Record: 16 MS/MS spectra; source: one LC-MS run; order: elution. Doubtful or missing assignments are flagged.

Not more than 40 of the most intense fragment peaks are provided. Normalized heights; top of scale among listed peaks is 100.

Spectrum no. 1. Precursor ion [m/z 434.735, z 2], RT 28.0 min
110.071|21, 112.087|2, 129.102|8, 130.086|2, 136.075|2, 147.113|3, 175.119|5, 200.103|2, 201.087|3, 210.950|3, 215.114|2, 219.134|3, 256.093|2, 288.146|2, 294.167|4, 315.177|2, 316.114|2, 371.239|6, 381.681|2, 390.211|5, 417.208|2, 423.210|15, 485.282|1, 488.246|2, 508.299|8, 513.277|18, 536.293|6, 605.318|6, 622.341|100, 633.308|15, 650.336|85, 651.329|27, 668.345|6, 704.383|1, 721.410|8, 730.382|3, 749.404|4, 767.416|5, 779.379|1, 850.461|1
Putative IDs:
#1 LRENHVT | 70%
Identified fragments:
- Imm-H, 110.071
- Imm-R-NH3, 112.087
- y(2), 219.134
- a(3), 371.239
- a(4), 485.282
- b(4), 513.277
- a(5), 622.341
- b(5)-NH3, 633.308
- b(5), 650.336
- a(6), 721.410
- b(6), 749.404

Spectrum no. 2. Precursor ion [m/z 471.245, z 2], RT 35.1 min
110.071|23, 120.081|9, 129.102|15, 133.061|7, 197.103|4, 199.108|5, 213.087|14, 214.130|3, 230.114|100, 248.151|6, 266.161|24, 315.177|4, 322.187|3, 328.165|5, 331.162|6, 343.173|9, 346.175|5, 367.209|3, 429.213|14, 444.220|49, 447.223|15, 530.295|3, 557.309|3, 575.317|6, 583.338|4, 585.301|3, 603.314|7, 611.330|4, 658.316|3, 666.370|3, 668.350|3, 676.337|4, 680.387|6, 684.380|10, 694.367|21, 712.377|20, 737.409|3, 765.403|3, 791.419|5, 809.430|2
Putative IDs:
#1 HKPTFTPN | 95%
Identified fragments:
- Imm-H, 110.071
- Imm-F, 120.081
- y(1), 133.061
- PT internal, 199.108
- y(2)-NH3, 213.087
- y(2), 230.114
- b(2)-H2O, 248.151
- b(2), 266.161
- PTF-H2O internal, 328.165
- y(3), 331.162
- PTF internal, 346.175
- PTFT internal, 447.223
- a(5), 583.338
- b(5), 611.330
- y(6)-H2O, 658.316
- y(6), 676.337
- a(6), 684.380
- b(6)-H2O, 694.367
- b(6), 712.377
- b(7)-H2O, 791.419
- b(7), 809.430

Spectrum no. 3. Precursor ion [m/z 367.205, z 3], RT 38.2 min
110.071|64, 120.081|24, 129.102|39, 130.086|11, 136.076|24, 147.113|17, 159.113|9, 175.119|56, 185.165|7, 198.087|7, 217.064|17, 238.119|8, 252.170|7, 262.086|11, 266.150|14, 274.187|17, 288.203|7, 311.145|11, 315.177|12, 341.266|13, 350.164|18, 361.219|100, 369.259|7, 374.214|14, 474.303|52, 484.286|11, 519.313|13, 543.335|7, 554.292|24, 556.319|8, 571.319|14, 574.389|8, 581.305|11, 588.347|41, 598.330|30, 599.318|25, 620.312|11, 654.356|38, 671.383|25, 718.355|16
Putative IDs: unassigned

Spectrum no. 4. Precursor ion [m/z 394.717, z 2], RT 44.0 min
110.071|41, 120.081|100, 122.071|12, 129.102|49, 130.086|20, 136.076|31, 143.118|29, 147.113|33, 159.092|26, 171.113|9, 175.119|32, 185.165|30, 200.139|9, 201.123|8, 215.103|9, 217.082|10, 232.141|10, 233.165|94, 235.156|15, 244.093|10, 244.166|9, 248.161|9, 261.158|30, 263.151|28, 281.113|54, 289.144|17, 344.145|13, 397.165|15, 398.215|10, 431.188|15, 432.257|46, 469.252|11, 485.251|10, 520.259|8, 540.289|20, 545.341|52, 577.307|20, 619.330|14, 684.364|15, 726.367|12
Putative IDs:
#1 NELSIGR | 90%
Identified fragments:
- y(1), 175.119
- y(2), 232.141
- b(2), 244.093
- y(4), 432.257
- y(5), 545.341

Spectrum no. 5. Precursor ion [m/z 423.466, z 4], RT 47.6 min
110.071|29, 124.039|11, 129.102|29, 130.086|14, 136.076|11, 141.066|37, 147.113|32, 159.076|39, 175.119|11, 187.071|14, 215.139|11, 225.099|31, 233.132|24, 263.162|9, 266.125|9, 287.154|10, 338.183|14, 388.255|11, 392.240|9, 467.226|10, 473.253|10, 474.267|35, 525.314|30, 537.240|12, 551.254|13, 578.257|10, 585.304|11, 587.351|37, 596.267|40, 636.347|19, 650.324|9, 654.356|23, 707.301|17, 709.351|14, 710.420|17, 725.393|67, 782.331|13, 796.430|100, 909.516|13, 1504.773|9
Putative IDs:
#1 GESHIEEIAAEHQLK | 99%
Identified fragments:
- Imm-H, 110.071
- y(1)-H2O, 129.102
- y(1)-NH3, 130.086
- y(1), 147.113
- a(2), 159.076
- b(2), 187.071
- SH internal, 225.099
- y(4)(2+), 263.162
- HQ internal, 266.125
- SHI internal, 338.183
- y(3), 388.255
- ESHI internal, 467.226
- y(12)(3+), 473.253
- y(4), 525.314
- y(5)-H2O, 636.347
- y(5), 654.356
- y(6), 725.393
- b(7), 782.331
- y(7), 796.430
- y(8), 909.516
- y(13), 1504.773

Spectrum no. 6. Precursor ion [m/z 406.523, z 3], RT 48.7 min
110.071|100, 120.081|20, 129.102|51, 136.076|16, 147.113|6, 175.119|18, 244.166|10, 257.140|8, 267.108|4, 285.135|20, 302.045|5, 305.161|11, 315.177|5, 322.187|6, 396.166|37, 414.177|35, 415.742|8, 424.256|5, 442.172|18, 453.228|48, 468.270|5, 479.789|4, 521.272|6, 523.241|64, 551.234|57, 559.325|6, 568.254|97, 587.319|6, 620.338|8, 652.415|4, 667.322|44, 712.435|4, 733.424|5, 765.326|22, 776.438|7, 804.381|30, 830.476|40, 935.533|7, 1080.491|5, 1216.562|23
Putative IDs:
#1 HFEHVDMFR | 99%
Identified fragments:
- Imm-H, 110.071
- Imm-F, 120.081
- y(1), 175.119
- a(2), 257.140
- EH internal, 267.108
- b(2), 285.135
- y(2)-NH3, 305.161
- y(2), 322.187
- b(3)-H2O, 396.166
- b(3), 414.177
- y(3), 453.228
- a(4), 523.241
- b(4), 551.234
- y(4), 568.254
- y(5), 667.322
- b(6), 765.326
- y(6), 804.381
- y(8), 1080.491

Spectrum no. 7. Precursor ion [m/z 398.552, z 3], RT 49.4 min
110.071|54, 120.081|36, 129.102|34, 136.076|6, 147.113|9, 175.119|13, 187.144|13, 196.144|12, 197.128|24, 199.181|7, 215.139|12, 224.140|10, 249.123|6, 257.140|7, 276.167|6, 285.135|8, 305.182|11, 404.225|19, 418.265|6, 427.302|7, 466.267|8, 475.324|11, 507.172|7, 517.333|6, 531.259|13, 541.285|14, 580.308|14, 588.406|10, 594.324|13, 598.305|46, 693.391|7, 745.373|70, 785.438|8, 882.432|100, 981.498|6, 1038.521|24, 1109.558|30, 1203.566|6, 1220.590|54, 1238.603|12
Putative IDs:
#1 FEDDVLTVKK | 80%
Identified fragments:
- Imm-F, 120.081
- y(1)-H2O, 129.102
- y(1), 147.113
- a(2), 249.123
- y(4), 475.324
- b(4), 507.172
- y(5), 588.406

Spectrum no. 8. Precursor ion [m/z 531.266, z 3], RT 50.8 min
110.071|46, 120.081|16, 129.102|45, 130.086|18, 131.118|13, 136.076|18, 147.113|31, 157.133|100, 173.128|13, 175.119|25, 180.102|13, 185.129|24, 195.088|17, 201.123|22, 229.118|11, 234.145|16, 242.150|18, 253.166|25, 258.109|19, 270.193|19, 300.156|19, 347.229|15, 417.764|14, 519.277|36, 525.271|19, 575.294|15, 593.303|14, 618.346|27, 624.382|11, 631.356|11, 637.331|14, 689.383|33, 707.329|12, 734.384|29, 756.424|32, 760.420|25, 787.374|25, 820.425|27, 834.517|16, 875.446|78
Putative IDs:
#1 YRSPAPDAPSFVER | 90%
Identified fragments:
- Imm-F, 120.081
- Imm-Y, 136.076
- y(1), 175.119
- b(5), 575.294
- y(11)(2+), 593.303
- y(5), 637.331
- y(6), 734.384
- b(7), 787.374

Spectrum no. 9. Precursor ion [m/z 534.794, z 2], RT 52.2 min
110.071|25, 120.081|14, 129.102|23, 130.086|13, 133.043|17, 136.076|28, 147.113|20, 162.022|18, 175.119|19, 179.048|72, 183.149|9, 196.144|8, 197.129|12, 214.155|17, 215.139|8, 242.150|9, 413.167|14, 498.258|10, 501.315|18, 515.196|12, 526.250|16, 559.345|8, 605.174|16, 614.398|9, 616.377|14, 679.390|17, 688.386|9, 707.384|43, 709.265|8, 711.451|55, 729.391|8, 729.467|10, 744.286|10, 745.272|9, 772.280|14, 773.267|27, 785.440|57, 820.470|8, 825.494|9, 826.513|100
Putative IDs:
#1 ENNPINIVR | 90%
Identified fragments:
- y(1), 175.119
- y(4), 501.315
- y(5), 614.398
- y(6), 711.451
- y(7), 825.494

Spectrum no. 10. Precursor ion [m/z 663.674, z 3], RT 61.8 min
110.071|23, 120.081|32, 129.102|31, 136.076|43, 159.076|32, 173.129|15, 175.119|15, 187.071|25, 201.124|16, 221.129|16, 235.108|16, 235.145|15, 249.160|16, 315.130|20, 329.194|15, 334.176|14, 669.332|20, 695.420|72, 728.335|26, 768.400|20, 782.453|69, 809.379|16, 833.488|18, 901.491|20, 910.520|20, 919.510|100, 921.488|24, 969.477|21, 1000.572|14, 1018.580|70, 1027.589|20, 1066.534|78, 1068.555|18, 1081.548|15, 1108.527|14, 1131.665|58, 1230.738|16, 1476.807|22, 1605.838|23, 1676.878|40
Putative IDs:
#1 GVLHTGDEVEALVDEHLR | 90%
Identified fragments:
- Imm-H, 110.071
- a(2), 129.102
- y(1), 175.119
- y(5), 669.332
- y(6), 768.400
- b(8), 809.379
- b(11), 1108.527

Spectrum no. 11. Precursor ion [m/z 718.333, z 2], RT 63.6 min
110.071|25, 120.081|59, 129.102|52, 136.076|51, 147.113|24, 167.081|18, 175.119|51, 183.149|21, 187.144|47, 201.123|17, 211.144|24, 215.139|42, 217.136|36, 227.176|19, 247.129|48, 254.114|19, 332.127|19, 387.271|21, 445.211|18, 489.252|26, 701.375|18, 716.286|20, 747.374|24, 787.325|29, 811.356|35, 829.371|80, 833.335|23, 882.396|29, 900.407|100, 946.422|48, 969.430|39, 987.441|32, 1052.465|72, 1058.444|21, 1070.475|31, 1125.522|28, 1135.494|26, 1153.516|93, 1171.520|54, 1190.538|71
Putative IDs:
#1 LPDSWTEASTTLD | 90%
Identified fragments:
- a(2), 183.149
- b(2), 211.144
- y(2), 247.129
- PDSWTE internal, 716.286
- b(7)-H2O, 811.356
- b(7), 829.371
- b(8)-H2O, 882.396
- b(8), 900.407
- b(9)-H2O, 969.430
- b(9), 987.441
- b(10)-H2O, 1070.475
- b(11)-H2O, 1171.520

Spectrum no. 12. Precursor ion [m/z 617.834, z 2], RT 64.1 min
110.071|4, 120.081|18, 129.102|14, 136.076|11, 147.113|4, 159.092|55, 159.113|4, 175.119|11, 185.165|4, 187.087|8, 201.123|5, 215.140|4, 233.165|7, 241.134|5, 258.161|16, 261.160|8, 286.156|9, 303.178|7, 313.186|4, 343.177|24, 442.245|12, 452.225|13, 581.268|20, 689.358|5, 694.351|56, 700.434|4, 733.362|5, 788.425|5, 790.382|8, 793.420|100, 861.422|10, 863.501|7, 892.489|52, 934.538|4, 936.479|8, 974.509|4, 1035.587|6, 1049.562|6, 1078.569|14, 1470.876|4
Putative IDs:
#1 GVWVVIEYNR | 99%
Identified fragments:
- a(2), 129.102
- Imm-Y, 136.076
- Imm-W, 159.092
- y(1), 175.119
- VW-CO internal, 258.161
- VW internal, 286.156
- b(3), 343.177
- b(4), 442.245
- y(3), 452.225
- y(4), 581.268
- y(5), 694.351
- y(6), 793.420
- y(7), 892.489
- y(8), 1078.569

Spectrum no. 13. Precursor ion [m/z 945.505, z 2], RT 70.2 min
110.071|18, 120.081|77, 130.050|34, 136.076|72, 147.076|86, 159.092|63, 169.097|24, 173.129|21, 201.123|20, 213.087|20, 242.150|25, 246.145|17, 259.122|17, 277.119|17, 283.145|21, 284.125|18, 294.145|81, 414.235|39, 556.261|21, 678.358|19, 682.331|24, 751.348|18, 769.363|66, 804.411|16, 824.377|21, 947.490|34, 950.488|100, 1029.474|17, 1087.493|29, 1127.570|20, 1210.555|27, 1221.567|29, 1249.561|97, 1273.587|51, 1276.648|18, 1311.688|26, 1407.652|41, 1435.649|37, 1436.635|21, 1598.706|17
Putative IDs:
#1 QLVAQIGPNPETLDPALN | 40%
Identified fragments:
- b(2), 242.150
- y(2), 246.145
- y(4), 414.235

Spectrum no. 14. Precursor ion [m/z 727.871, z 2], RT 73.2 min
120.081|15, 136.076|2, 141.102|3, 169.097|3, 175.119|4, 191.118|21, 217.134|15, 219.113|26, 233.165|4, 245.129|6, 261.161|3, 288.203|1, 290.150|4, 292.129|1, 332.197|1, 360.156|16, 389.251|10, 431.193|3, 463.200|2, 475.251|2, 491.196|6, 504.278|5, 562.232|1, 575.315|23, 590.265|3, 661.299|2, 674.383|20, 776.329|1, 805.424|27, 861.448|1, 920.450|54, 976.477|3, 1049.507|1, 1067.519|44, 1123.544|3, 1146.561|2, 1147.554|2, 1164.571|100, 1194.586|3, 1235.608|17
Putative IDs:
#1 LFAFDC[Carbamidomethyl]LLNVDK | 85%
Identified fragments:
- Imm-F, 120.081
- a(2), 233.165
- b(2), 261.161
- b(3), 332.197
- y(4), 475.251
- y(7), 861.448
- y(8), 976.477
- y(9), 1123.544
- y(10), 1194.586

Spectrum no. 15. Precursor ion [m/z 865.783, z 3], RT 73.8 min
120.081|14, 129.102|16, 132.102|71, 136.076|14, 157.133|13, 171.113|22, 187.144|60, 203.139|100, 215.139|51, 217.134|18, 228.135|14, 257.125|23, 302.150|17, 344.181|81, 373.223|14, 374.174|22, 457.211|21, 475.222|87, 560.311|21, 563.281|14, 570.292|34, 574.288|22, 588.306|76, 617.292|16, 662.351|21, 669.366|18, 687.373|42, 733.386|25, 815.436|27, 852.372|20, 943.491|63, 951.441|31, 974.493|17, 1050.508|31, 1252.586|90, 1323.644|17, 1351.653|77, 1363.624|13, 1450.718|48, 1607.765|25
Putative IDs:
#1 TLEMIVQQPFGVTDTAGKYDVVAL | 90%
Identified fragments:
- Imm-F, 120.081
- y(1), 132.102
- Imm-Y, 136.076
- VA internal, 171.113
- a(2), 187.144
- y(2), 203.139
- b(2), 215.139
- VQ internal, 228.135
- QQ internal, 257.125
- PFG internal, 302.150
- b(3), 344.181
- LEM internal, 374.174
- b(4)-H2O, 457.211
- b(4), 475.222
- a(5), 560.311
- b(5)-H2O, 570.292
- b(5), 588.306
- PFGVTD internal, 617.292
- b(6)-H2O, 669.366
- b(6), 687.373
- b(7), 815.436
- b(8), 943.491

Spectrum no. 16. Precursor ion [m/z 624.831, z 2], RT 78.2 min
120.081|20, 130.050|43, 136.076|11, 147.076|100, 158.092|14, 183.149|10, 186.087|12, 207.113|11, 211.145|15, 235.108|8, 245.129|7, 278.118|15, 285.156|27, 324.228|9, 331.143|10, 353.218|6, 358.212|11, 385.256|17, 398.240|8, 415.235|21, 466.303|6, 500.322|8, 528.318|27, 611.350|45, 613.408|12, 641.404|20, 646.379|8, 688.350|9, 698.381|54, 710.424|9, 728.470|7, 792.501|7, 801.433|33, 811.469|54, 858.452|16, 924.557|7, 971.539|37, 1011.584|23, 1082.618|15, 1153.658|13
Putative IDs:
#1 IPFLGIC[Carbamidomethyl]LGMQ | 98%
Identified fragments:
- Imm-F, 120.081
- y(1)-NH3, 130.050
- y(1), 147.076
- a(2), 183.149
- b(2), 211.145
- PF internal, 245.129
- y(2), 278.118
- GIC[Carbamidomethyl] internal, 331.143
- b(3), 358.212
- PFLG internal, 415.235
- a(5), 500.322
- b(5), 528.318
- a(6), 613.408
- b(6), 641.404
- PFLGIC[Carbamidomethyl] internal, 688.350
- b(7), 801.433
- b(9), 971.539

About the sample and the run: The enzyme used for digestion was trypsin. Acquired on Orbitrap Exploris 480.